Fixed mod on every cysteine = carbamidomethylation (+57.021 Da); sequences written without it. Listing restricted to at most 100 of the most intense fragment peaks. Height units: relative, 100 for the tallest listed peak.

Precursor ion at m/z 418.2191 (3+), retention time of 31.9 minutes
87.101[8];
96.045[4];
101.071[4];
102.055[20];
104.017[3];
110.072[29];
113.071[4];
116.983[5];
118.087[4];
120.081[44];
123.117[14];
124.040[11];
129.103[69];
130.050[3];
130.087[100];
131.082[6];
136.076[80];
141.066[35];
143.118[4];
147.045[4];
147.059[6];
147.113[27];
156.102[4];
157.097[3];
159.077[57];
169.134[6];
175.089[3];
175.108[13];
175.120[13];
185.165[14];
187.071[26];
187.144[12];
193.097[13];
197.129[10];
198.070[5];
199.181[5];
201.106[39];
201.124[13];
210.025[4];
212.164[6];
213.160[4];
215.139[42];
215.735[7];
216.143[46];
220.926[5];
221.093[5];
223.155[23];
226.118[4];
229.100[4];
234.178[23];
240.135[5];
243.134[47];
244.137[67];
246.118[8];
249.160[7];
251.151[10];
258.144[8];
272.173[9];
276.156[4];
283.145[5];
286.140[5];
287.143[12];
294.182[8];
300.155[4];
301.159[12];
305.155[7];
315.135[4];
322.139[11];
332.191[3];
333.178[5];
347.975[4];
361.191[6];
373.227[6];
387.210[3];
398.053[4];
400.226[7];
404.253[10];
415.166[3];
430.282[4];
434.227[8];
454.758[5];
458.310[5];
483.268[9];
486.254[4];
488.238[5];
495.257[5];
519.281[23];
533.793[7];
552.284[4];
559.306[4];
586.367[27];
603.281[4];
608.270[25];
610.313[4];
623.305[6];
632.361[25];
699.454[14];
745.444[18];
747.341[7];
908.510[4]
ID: GETGYLLDKEK 0.99
Modified residues: none; Molecular formula: C55H89N13O20; Theoretical neutral mass: 1251.6347 Da; Error: +0.6 ppm; Explained intensity: 37%; Source protein: mannitol 2-dehydrogenase (Esi_0135_0010, D7FJL9); Species: Ectocarpus siliculosus; Measured neutral mass: 1251.635 Da; Residues whose order the peaks leave open: G1-E2
Assigned peaks:
m/z 102.055: imm. E
m/z 129.103: y1-H2O
m/z 130.087: y1-NH3
m/z 136.076: imm. Y
m/z 147.113: y1
m/z 159.077: a2
m/z 187.071: b2
m/z 258.144: y2-H2O
m/z 276.156: y2
m/z 322.139: TGY internal
m/z 373.227: y6²⁺
m/z 404.253: y3
m/z 454.758: y7²⁺
m/z 483.268: y8²⁺
m/z 486.254: LDKE internal
m/z 519.281: y4
m/z 533.793: y9²⁺
m/z 603.281: b6-H2O
m/z 632.361: y5
m/z 745.444: y6
m/z 908.510: y7

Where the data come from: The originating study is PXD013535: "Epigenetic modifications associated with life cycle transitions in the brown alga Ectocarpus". Sample source (organism): Ectocarpus siliculosus. The sample: strain: Ec32; material: histones from isolated nuclei; extract: acid-extracted histones, SDS-PAGE gel band, protease digest. The proteins had been digested by trypsin. Peptides were fragmented with HCD and the spectra were recorded on Q Exactive HF-X.